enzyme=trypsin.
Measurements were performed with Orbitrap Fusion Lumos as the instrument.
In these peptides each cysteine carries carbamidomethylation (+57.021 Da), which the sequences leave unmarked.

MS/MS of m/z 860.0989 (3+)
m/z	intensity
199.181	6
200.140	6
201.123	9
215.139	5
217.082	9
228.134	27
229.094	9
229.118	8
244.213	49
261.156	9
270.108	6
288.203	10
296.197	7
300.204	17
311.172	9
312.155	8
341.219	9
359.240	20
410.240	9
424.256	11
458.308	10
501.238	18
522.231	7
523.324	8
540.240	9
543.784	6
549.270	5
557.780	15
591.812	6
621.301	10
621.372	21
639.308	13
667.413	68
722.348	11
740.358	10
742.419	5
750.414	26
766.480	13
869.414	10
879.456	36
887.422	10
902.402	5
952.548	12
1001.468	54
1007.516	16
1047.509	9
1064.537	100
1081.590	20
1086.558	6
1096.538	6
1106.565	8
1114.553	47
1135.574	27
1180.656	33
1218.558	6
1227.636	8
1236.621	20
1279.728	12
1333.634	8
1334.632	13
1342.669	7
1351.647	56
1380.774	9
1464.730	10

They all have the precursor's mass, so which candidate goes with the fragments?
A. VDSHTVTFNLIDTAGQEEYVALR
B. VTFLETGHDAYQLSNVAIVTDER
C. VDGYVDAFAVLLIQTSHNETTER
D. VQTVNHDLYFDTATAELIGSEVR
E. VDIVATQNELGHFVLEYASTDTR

Option: A; peptide: VDSHTVTFNLIDTAGQEEYVALR. Matched b and y ions by option: 22 for A, 1 for B, 0 for C, 1 for D and 1 for E.

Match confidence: 99%
Peak assignments:
y9 1064.537
y12 1351.647
b9 1001.468
b10 1114.553
y7 879.456
y10 1135.574
y6 750.414
y5 621.372
y3 359.240
y11 1236.621
b9++ 501.238
y8 1007.516
b10++ 557.780
y12-NH3 1334.632
b6 639.308
y4 458.308
b8 887.422
b8-H2O 869.414
b7 740.358
y2 288.203
y13 1464.730
b6-H2O 621.301
internal TV 201.123
internal DT 217.082
y9-NH3 1047.509
b5 540.240
b11 1227.636
y12-H2O 1333.634
internal ID 229.118
b5-H2O 522.231
b12 1342.669
b10-H2O 1096.538
a10 1086.558
b10-NH3++ 549.270
Likely also present: LNLTVVEADVPPLVNK (2+, m/z 861.00): b2 228.134, y2 261.156, b3 341.219, y6 667.413, y7 766.480, y9 952.548, y10 1081.590, y11 1180.656, y12 1279.728, y13 1380.774